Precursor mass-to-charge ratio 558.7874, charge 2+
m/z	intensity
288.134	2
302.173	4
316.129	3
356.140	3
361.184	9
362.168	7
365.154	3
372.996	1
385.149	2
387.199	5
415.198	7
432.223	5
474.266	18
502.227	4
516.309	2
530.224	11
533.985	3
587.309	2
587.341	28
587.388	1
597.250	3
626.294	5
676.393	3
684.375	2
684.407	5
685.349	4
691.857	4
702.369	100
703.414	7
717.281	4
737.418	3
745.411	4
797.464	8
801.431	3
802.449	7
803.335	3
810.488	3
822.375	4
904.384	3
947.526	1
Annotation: a3 = 288.134 | b3 = 316.129 | y3 = 361.184 | internal FVD = 362.168 | b4 = 415.198 | y4 = 474.266 | a5 = 502.227 | b5 = 530.224 | y5 = 587.341 | b6-NH3 = 626.294 | y6-H2O = 684.375 | y6-NH3 = 685.349 | y6 = 702.369 | y7 = 801.431
Sequences that fit:
* [Gln->pyro-Glu]-QGFVDLLADR (prob. 99%)
PTMs: cyclisation to pyroglutamate on the N-terminus
Formula: C50H77N13O16
Cleavages seen: 5 of 9
Protein: Pyrimidine-specific ribonucleoside hydrolase RihA (rihA, Q8XBL8)
Position in protein: 297-306
Neutral mass: 1115.560 Da
Order not fixed by the main ion series: Q1-F3, A8-R10

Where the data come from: Species sampled: Escherichia coli. The sample: run type: fraction series; extract: tryptic digest, SCX StageTip fractionation; fraction: SCX fraction 1. Protein digestion was performed with trypsin. Acquisition instrument: timsTOF Pro.